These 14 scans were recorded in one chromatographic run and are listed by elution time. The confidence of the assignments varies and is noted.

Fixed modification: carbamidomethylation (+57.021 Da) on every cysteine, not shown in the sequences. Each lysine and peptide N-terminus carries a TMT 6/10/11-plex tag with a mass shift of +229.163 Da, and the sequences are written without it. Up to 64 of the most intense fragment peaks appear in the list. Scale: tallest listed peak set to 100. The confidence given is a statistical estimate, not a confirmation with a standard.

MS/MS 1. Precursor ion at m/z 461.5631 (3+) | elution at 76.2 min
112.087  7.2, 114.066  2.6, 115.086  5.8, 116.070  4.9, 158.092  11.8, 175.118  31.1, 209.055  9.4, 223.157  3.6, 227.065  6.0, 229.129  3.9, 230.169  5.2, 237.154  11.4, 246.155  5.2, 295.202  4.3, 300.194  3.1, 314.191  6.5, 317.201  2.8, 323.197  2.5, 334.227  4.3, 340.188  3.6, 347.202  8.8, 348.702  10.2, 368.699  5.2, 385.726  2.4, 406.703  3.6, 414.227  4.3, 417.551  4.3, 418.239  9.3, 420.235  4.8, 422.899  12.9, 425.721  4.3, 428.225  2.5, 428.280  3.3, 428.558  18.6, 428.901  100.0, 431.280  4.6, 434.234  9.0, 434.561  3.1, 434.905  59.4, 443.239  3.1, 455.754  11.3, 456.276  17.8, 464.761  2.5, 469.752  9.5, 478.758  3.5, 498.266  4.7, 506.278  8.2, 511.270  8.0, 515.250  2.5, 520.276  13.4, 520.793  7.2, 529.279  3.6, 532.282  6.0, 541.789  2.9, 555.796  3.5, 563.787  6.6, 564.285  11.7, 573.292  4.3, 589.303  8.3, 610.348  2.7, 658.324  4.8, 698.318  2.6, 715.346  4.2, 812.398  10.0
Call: SRPGS[Phospho]GNATAR 99%
Backbone bonds with an ion: 9 of 10
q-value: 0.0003
Taxon: Chlamydomonas reinhardtii
Fragment matches: imm(R-NH3) (112.087) | y_1-NH3 (158.092) | y_1 (175.118) | y_2-NH3 (229.129) | whole tag (230.169) | b_2++ (237.154) | y_2 (246.155) | b_4++ (314.191) | b_1 (317.201) | y_3 (347.202) | b_5-H3PO4++ (348.702) | y_9-H3PO4++ (406.703) | y_4 (418.239) | precursor-H3PO4+++ (428.901) | b_7-H3PO4++ (434.234) | b_2-NH3 (456.276) | b_8-H3PO4++ (469.752) | y_5-NH3 (515.250) | b_9-H3PO4++ (520.276) | y_5 (532.282) | b_10-H3PO4++ (555.796) | y_6 (589.303) | b_4-NH3 (610.348) | y_7-H3PO4 (658.324) | y_8-H3PO4 (715.346) | y_9-H3PO4 (812.398)

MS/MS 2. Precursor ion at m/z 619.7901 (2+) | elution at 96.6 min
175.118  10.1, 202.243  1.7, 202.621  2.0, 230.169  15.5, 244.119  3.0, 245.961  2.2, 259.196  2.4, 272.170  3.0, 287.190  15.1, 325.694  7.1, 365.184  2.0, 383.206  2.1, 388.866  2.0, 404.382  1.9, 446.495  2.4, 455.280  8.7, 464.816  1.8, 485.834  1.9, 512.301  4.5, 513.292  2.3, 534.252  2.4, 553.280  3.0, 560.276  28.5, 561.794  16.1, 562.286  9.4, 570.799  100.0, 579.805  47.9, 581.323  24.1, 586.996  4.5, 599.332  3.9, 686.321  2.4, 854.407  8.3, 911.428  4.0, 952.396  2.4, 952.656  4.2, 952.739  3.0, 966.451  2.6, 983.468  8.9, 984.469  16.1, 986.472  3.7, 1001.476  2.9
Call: GPAGS[Phospho]PSNSR 85%; or GPAGSPS[Phospho]NSR 5%
Backbone bonds with an ion: 5 of 9
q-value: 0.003
Taxon: Chlamydomonas reinhardtii
Fragment matches under the best match: y_1 (175.118) | whole tag (230.169) | a_1 (259.196) | b_1 (287.190) | b_3 (455.280) | b_4 (512.301) | y_5 (560.276) | precursor-H3PO4++ (570.799) | b_5-H3PO4 (581.323) | y_7-H3PO4 (686.321) | y_9-H3PO4 (854.407)

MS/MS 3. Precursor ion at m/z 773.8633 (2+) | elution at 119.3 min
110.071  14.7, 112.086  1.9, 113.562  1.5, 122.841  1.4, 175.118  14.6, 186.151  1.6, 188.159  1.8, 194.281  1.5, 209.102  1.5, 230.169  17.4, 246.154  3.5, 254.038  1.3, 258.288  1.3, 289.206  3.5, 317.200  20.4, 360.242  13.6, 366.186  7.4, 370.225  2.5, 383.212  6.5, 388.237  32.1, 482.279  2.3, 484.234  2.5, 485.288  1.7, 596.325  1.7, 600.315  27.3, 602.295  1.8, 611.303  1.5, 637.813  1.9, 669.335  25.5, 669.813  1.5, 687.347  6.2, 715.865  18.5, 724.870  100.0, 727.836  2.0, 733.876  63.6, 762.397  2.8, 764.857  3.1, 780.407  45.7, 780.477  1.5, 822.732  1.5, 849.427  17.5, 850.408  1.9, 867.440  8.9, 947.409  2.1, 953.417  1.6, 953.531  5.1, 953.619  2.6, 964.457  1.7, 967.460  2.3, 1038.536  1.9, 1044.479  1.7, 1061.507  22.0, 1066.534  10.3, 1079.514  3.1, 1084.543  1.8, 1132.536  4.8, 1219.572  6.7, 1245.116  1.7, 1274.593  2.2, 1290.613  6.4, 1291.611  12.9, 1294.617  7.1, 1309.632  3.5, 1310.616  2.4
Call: SAPDS[Phospho]PSNVHAR 85%; or SAPDSPS[Phospho]NVHAR 10%
Backbone bonds with an ion: 10 of 11
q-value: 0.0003
Taxon: Chlamydomonas reinhardtii
Fragment matches under the best match: imm(H) (110.071) | imm(R-NH3) (112.086) | y_1 (175.118) | int(HA) (209.102) | whole tag (230.169) | y_2 (246.154) | a_1 (289.206) | b_1 (317.200) | a_2 (360.242) | y_3-NH3 (366.186) | b_2-H2O (370.225) | y_3 (383.212) | b_2 (388.237) | y_4 (482.279) | b_3 (485.288) | y_5 (596.325) | b_4 (600.315) | b_10-H3PO4++ (602.295) | b_11-H3PO4++ (637.813) | b_5-H3PO4 (669.335) | precursor-H3PO4++ (724.870) | y_7-H2O (762.397) | precursor-H2O++ (764.857) | y_7 (780.407) | y_8-H3PO4 (849.427) | y_8 (947.409) | y_9-H3PO4 (964.457) | b_8-H3PO4 (967.460) | y_10-H3PO4 (1061.507) | b_9-H3PO4 (1066.534) | y_11-H3PO4 (1132.536)

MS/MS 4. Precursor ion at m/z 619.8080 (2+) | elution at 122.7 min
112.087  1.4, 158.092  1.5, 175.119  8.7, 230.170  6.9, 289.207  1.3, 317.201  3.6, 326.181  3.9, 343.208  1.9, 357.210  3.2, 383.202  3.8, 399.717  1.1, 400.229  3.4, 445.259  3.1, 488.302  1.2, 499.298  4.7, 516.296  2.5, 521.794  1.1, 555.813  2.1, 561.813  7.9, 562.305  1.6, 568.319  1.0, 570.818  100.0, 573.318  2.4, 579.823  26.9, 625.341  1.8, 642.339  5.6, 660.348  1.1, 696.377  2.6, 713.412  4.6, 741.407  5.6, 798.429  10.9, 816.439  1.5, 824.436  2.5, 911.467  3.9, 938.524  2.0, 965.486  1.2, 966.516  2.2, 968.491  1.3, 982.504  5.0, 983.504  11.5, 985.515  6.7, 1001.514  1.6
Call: SQAGS[Phospho]VGPAR 99%
Backbone bonds with an ion: 8 of 9
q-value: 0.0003
Taxon: Chlamydomonas reinhardtii
Fragment matches: imm(R-NH3) (112.087) | y_1-NH3 (158.092) | y_1 (175.119) | whole tag (230.170) | a_1 (289.207) | b_1 (317.201) | y_3-NH3 (326.181) | y_3 (343.208) | y_4-NH3 (383.202) | y_4 (400.229) | b_2 (445.259) | a_3 (488.302) | y_5 (499.298) | b_3 (516.296) | y_6-H3PO4 (568.319) | precursor-H3PO4++ (570.818) | b_4 (573.318) | y_7-H3PO4 (625.341) | b_5-H3PO4 (642.339) | y_8-H3PO4 (696.377) | b_6-H3PO4 (741.407) | b_7-H3PO4 (798.429) | y_9-H3PO4 (824.436) | b_9-H3PO4 (966.516)

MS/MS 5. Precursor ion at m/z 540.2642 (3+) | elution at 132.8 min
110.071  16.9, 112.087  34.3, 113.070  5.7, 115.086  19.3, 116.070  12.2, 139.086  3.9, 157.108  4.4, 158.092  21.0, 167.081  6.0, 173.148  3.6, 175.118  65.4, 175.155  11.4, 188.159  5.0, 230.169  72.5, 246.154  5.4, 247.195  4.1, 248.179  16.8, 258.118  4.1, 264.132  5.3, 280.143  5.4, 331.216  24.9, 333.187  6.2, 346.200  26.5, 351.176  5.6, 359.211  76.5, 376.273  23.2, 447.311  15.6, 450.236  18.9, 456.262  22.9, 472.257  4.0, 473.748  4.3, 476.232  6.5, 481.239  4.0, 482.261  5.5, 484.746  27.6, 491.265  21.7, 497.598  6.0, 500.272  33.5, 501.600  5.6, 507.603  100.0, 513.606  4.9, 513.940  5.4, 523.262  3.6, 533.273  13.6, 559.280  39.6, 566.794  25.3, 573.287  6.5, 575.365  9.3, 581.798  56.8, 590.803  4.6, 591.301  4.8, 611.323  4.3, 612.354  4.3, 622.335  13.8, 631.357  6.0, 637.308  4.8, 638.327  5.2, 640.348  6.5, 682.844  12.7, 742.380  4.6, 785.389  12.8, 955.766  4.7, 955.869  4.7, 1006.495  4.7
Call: EPPS[Phospho]PSRPESAR 95%
Backbone bonds with an ion: 7 of 11
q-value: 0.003
Taxon: Chlamydomonas reinhardtii
Fragment matches: imm(R-NH3) (112.087) | y_1-H2O (157.108) | y_1-NH3 (158.092) | y_1 (175.118) | whole tag (230.169) | y_2 (246.154) | y_5++ (280.143) | a_1 (331.216) | y_3 (333.187) | b_1 (359.211) | y_8++ (450.236) | b_2 (456.262) | y_9-H3PO4++ (484.746) | precursor-H3PO4+++ (507.603) | y_10-H3PO4++ (533.273) | y_5 (559.280) | y_11-H3PO4++ (581.798) | b_4-H3PO4 (622.335) | b_10-H3PO4++ (638.327) | y_7-NH3 (785.389)

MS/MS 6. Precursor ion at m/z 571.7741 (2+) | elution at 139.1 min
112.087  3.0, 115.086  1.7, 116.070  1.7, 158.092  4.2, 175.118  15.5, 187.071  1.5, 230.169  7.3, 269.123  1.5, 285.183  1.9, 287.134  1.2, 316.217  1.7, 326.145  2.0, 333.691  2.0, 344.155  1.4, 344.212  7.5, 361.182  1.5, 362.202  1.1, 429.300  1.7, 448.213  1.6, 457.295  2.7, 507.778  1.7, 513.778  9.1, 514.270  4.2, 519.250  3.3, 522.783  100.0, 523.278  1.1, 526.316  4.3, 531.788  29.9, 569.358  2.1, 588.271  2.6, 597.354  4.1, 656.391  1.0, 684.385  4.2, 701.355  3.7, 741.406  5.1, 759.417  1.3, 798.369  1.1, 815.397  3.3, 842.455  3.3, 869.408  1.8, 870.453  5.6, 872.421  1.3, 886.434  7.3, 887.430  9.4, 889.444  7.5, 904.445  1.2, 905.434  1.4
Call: NLS[Phospho]ASGER 99%
Backbone bonds with an ion: 6 of 7
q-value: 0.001
Taxon: Chlamydomonas reinhardtii
Fragment matches: imm(R-NH3) (112.087) | y_1-NH3 (158.092) | y_1 (175.118) | int(GE) (187.071) | whole tag (230.169) | y_2-NH3 (287.134) | a_1 (316.217) | y_3-NH3 (344.155) | b_1 (344.212) | y_3 (361.182) | a_2 (429.300) | y_4 (448.213) | b_2 (457.295) | y_5 (519.250) | precursor-H3PO4++ (522.783) | b_3-H3PO4 (526.316) | y_6-H3PO4 (588.271) | b_4-H3PO4 (597.354) | b_5-H3PO4 (684.385) | y_7-H3PO4 (701.355) | b_6-H3PO4 (741.406) | b_7-H3PO4 (870.453)

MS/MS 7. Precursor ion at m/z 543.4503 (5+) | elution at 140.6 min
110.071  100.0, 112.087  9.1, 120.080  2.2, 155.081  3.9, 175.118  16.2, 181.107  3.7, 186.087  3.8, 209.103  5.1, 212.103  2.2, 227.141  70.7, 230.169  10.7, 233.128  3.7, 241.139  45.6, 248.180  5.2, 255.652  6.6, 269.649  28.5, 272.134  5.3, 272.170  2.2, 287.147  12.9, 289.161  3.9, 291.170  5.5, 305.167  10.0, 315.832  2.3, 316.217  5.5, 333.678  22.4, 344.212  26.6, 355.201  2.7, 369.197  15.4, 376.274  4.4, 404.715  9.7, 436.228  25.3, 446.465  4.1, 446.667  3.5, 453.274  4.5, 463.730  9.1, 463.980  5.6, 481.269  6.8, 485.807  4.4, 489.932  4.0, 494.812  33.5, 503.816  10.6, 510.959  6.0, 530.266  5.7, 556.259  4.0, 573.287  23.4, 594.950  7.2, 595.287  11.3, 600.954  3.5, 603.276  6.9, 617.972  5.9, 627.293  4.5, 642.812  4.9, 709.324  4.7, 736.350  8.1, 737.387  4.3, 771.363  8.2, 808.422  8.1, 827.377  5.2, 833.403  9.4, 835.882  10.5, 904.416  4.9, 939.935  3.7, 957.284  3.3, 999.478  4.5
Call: GGHGAGAAHEQEREPS[Phospho]PYHFNR 99%
Backbone bonds with an ion: 14 of 21
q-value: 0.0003
Taxon: Chlamydomonas reinhardtii
Fragment matches: imm(H) (110.071) | imm(R-NH3) (112.087) | imm(F) (120.080) | y_1 (175.118) | int(AH-CO) (181.107) | int(GAG) (186.087) | int(AH) (209.103) | whole tag (230.169) | b_3++ (241.139) | b_4++ (269.649) | y_2-NH3 (272.134) | y_4++ (287.147) | y_2 (289.161) | b_5++ (305.167) | b_9+++ (315.832) | a_2 (316.217) | b_6++ (333.678) | b_2 (344.212) | b_7++ (369.197) | b_8++ (404.715) | y_3 (436.228) | a_3 (453.274) | b_3 (481.269) | y_4-NH3 (556.259) | y_4 (573.287) | y_10-H3PO4++ (642.812) | y_5 (736.350) | b_7 (737.387) | y_12-H3PO4++ (771.363) | b_8 (808.422) | y_6 (833.403) | y_13-H3PO4++ (835.882) | y_14-H3PO4++ (904.416) | y_15-H3PO4++ (939.935) | y_8-H3PO4 (999.478)

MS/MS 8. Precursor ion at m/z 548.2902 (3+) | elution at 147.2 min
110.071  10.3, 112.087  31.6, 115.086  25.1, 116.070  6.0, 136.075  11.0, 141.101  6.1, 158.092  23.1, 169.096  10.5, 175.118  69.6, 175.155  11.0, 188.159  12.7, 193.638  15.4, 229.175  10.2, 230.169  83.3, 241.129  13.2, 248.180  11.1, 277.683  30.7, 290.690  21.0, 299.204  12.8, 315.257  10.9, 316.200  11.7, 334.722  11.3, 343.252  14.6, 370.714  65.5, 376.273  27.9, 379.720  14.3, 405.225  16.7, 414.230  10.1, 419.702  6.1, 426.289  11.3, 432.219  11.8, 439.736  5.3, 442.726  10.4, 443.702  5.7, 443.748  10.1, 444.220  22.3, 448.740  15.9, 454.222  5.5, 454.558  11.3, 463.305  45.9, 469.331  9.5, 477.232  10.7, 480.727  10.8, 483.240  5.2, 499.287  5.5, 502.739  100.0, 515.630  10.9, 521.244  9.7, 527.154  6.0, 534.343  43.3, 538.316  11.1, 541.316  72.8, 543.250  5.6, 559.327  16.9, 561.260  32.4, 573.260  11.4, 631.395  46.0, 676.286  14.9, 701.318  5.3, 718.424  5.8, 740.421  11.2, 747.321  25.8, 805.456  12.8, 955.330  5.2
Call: RVS[Phospho]ADSSPASK 99%
Backbone bonds with an ion: 7 of 10
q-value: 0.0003
Taxon: Chlamydomonas reinhardtii
Fragment matches: imm(R-NH3) (112.087) | b_1++ (193.638) | whole tag (230.169) | b_3-H3PO4++ (277.683) | y_4++ (316.200) | b_5-H3PO4++ (370.714) | y_1 (376.273) | b_6-H3PO4++ (414.230) | b_5++ (419.702) | y_2 (463.305) | precursor-H3PO4+++ (515.630) | y_3 (534.343) | y_4 (631.395) | y_5 (718.424) | b_5-H3PO4 (740.421) | y_6 (805.456)

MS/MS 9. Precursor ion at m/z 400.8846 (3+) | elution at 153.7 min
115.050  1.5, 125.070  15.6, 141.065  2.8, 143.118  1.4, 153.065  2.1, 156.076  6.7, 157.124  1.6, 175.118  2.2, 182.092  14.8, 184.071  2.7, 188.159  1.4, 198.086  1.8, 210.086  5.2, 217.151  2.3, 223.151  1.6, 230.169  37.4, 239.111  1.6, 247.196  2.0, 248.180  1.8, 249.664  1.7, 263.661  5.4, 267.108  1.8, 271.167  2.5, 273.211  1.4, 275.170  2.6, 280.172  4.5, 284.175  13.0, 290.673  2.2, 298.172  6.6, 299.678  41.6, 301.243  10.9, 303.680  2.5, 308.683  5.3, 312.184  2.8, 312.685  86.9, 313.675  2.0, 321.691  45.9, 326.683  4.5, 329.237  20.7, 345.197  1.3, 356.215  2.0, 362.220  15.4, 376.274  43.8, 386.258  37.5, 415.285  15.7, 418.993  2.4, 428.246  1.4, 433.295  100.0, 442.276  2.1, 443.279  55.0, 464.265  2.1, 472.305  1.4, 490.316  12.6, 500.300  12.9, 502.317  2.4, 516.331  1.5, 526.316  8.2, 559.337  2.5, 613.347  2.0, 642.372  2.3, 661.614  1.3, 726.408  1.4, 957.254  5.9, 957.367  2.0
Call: VGGTS[Phospho]GGK 65%; or VGGT[Phospho]SGGK 30%
Fragment matches under the best match: int(GG) (115.050) | y_2++ (217.151) | whole tag (230.169) | y_4-H3PO4++ (280.172) | a_1 (301.243) | b_1 (329.237) | y_1 (376.274) | b_2 (386.258) | a_3 (415.285) | y_2 (433.295) | b_3 (443.279) | y_3-H2O (472.305) | y_3 (490.316) | b_4-H2O (526.316) | y_4-H3PO4 (559.337) | b_5-H3PO4 (613.347)

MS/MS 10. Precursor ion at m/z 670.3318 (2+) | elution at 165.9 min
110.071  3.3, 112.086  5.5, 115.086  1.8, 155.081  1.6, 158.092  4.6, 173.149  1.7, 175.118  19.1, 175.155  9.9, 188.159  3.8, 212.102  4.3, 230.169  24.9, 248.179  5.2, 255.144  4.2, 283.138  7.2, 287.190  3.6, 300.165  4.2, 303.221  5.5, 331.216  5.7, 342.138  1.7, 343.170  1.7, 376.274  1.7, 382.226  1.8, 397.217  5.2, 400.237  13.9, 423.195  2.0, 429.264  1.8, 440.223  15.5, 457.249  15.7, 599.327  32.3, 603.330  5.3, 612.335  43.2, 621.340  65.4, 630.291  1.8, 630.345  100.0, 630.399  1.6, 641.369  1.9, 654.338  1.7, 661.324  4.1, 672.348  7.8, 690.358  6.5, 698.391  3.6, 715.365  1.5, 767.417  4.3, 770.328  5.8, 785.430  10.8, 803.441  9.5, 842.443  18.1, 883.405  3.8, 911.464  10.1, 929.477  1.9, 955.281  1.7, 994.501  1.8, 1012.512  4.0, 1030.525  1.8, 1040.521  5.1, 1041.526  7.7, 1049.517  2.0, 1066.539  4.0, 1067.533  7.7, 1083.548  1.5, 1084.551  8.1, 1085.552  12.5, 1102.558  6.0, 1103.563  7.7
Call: TS[Phospho]GSGALPGGAR 85%; or TSGS[Phospho]GALPGGAR 15%
Backbone bonds with an ion: 7 of 11
Taxon: Chlamydomonas reinhardtii
Fragment matches under the best match: imm(R-NH3) (112.086) | y_1-NH3 (158.092) | y_1 (175.118) | int(PGG) (212.102) | whole tag (230.169) | int(PGGA) (283.138) | a_1 (303.221) | b_1 (331.216) | y_4-NH3 (343.170) | b_2-H3PO4 (400.237) | y_5-NH3 (440.223) | y_5 (457.249) | precursor-H3PO4++ (621.340) | y_7 (641.369) | precursor-H2O++ (661.324) | b_6-H3PO4 (672.348) | y_8 (698.391) | y_9-H2O (767.417) | b_6 (770.328) | y_10 (842.443) | b_7 (883.405) | y_11-H3PO4 (911.464)

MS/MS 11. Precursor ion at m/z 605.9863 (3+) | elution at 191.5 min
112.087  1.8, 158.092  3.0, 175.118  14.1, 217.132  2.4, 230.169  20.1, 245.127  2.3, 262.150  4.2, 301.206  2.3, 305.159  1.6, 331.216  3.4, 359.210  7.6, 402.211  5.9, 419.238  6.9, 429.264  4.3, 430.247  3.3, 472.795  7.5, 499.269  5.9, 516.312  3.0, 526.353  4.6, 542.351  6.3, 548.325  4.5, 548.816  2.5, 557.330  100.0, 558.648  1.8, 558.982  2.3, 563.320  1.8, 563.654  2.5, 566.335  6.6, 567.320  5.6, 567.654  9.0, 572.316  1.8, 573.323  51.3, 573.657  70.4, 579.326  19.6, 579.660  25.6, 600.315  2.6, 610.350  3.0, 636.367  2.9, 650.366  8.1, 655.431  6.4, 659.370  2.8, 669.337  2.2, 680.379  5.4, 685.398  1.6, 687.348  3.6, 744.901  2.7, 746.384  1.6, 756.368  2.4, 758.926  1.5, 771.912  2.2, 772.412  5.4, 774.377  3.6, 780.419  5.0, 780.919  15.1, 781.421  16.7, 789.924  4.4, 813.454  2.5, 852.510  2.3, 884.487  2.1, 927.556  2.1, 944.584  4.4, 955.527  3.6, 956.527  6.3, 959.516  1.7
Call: EAS[Phospho]TSSPAKPFR 95%
Backbone bonds with an ion: 7 of 11
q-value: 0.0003
Taxon: Chlamydomonas reinhardtii
Fragment matches: imm(R-NH3) (112.087) | y_1-NH3 (158.092) | y_1 (175.118) | whole tag (230.169) | y_2-NH3 (305.159) | a_1 (331.216) | b_1 (359.210) | y_3-NH3 (402.211) | y_3 (419.238) | b_2 (430.247) | y_6++ (472.795) | b_3-H3PO4 (499.269) | y_7++ (516.312) | int(PAK) (526.353) | precursor-H3PO4+++ (573.323) | precursor-H3PO4+++ iso1 (573.657) | y_9++ (610.350) | b_9-H3PO4++ (650.366) | y_11-H3PO4++ (680.379) | b_5-H3PO4 (687.348) | b_6-H3PO4 (774.377) | y_6-NH3 (927.556) | y_6 (944.584)

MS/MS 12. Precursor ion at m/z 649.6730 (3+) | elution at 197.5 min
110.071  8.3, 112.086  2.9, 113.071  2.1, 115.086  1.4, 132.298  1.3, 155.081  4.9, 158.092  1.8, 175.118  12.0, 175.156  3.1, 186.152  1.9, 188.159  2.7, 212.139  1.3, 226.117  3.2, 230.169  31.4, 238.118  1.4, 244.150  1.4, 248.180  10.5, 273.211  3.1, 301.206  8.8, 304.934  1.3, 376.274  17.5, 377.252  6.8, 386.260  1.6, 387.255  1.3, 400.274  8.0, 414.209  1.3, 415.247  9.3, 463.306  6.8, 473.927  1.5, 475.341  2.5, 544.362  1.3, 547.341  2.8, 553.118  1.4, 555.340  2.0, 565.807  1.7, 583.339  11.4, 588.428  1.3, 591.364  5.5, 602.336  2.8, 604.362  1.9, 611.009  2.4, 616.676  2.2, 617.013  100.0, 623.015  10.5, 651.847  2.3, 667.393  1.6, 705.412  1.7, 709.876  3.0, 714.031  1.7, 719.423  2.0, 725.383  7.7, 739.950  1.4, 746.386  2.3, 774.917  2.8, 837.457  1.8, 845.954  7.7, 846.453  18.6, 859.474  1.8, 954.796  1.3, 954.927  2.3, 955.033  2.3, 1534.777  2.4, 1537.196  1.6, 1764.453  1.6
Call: AVFGTAT[Phospho]RDQQSK 90%; or AVFGT[Phospho]ATRDQQSK 5%
Backbone bonds with an ion: 9 of 12
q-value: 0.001
Taxon: Chlamydomonas reinhardtii
Fragment matches under the best match: imm(R-NH3) (112.086) | whole tag (230.169) | a_1 (273.211) | b_1 (301.206) | y_1 (376.274) | b_2 (400.274) | y_2 (463.306) | b_3 (547.341) | b_9-H3PO4++ (565.807) | y_3 (591.364) | b_4 (604.362) | precursor-H3PO4+++ (617.013) | y_10-H3PO4++ (651.847) | b_5 (705.412) | y_4 (719.423) | y_11-H3PO4++ (725.383) | y_12-H3PO4++ (774.917)

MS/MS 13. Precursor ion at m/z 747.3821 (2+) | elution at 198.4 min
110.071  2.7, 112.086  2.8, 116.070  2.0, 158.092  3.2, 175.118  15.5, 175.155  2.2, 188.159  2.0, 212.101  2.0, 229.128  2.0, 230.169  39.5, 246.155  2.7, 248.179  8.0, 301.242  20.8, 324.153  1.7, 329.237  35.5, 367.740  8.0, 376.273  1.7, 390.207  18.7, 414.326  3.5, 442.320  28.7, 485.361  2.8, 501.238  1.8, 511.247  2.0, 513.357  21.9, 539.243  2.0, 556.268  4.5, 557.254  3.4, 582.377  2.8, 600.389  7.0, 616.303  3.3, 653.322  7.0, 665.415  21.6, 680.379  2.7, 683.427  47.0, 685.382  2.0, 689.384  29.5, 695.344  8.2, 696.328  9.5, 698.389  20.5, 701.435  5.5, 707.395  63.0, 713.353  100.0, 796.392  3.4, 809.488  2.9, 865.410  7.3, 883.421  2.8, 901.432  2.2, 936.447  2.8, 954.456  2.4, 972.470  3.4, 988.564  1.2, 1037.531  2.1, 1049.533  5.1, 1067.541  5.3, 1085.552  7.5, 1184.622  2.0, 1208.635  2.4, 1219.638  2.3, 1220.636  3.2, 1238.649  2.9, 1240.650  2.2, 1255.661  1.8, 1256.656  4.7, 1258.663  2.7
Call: VLAST[Phospho]PPEGSAR 99%
Backbone bonds with an ion: 9 of 11
Taxon: Chlamydomonas reinhardtii
Fragment matches: imm(R-NH3) (112.086) | y_1-NH3 (158.092) | y_1 (175.118) | y_2-NH3 (229.128) | whole tag (230.169) | y_2 (246.155) | a_1 (301.242) | int(PPE) (324.153) | b_1 (329.237) | y_4 (390.207) | a_2 (414.326) | b_2 (442.320) | a_3 (485.361) | y_5-H2O (501.238) | b_3 (513.357) | int(PPEGSA) (539.243) | b_4-H2O (582.377) | b_4 (600.389) | y_6 (616.303) | b_5-H3PO4 (683.427) | y_7-H2O (695.344) | y_7-NH3 (696.328) | precursor-H3PO4++ (698.389) | y_7 (713.353) | y_8-H3PO4 (796.392) | y_9-H3PO4 (883.421) | y_10-H3PO4 (954.456) | y_11-H3PO4 (1067.541)

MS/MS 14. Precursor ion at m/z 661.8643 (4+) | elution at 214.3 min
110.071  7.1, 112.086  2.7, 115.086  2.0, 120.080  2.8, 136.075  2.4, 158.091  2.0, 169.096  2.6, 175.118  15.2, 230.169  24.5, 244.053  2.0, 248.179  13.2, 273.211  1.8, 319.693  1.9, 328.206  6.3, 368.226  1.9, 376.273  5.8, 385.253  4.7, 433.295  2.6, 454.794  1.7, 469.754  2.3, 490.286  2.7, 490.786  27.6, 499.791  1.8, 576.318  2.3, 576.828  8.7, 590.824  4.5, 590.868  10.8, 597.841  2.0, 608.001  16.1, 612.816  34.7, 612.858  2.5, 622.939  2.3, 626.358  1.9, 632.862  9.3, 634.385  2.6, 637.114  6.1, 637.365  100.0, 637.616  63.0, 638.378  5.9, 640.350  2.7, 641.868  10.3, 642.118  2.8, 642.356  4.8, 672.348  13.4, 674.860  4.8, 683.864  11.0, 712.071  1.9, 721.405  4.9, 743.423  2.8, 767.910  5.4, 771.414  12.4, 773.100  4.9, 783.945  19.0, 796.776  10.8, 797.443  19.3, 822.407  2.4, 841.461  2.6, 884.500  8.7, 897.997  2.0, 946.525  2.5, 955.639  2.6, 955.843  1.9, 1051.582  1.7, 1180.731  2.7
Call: T[Phospho]VSRPLDGGGAGSPAAAQKPLR 75%; or TVS[Phospho]RPLDGGGAGSPAAAQKPLR 25%
Taxon: Chlamydomonas reinhardtii
Fragment matches under the best match: imm(R-NH3) (112.086) | y_1-NH3 (158.091) | int(PA) (169.096) | y_1 (175.118) | whole tag (230.169) | b_4-H3PO4++ (328.206) | y_3-NH3 (368.226) | y_3 (385.253) | b_7-H3PO4++ (490.786) | b_10-H3PO4++ (576.318) | y_9++ (590.868) | y_10++ (634.385) | precursor-H3PO4++++ (637.365) | precursor-H3PO4++++ iso1 (637.616) | b_12-H3PO4++ (640.350) | b_13-H3PO4++ (683.864) | b_15-H3PO4++ (767.910) | y_15++ (783.945) | y_16++ (841.461) | y_17++ (897.997) | y_18++ (946.525) | y_9 (1180.731)

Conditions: Source organism: Chlamydomonas reinhardtii. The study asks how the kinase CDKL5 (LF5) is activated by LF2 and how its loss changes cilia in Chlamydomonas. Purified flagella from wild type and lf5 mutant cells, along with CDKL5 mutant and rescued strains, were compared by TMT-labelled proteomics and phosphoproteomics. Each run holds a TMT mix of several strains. Sample conditions: method: TMT 6-plex, Q Exactive Plus. Proteolysis: trypsin. Fragmentation | HCD.